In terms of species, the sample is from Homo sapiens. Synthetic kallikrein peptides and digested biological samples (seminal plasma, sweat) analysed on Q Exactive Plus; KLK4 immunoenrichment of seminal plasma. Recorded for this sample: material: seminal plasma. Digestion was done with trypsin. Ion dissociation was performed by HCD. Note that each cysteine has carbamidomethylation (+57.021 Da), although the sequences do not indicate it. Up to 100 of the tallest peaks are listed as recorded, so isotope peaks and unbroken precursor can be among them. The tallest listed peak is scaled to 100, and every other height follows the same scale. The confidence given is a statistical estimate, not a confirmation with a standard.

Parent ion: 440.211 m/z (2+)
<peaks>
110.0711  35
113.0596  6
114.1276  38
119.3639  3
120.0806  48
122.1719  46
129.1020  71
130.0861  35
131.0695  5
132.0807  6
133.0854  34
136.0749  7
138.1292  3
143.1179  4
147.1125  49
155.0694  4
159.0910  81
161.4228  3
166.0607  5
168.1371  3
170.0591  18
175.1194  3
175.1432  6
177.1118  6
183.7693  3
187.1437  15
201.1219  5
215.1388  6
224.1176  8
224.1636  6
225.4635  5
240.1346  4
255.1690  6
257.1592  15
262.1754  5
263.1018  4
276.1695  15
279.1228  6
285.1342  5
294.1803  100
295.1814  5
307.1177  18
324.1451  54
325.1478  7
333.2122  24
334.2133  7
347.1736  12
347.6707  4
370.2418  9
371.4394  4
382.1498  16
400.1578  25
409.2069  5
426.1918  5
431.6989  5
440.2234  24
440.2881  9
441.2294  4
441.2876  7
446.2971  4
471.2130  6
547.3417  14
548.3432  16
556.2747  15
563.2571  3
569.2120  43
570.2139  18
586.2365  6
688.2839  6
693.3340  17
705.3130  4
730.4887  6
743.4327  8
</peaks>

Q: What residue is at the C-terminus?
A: K, lysine.

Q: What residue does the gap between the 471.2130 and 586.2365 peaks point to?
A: Observed 115.0235, residue mass 115.0269, matched to aspartate (D).

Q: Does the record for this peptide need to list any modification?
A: No, none to report.

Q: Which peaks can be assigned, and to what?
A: 110.0711 -> imm. H | 120.0806 -> imm. F | 129.1020 -> y(1)-H2O+ | 130.0861 -> y(1)-NH3+ | 147.1125 -> y(1)+ | 159.0910 -> imm. W | 263.1018 -> int FD | 276.1695 -> y(2)-H2O+ | 285.1342 -> int HF | 294.1803 -> y(2)+ | 295.1814 -> y(2)+ isotope | 324.1451 -> b(2)+ | 325.1478 -> b(2)+ isotope | 347.1736 -> y(5)++ | 400.1578 -> int HFD | 409.2069 -> y(3)+ | 431.6989 -> parent-NH3++ | 471.2130 -> b(3)+ | 556.2747 -> y(4)+ | 586.2365 -> b(4)+ | 693.3340 -> y(5)+

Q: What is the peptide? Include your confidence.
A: WHFDFK
Conf.: high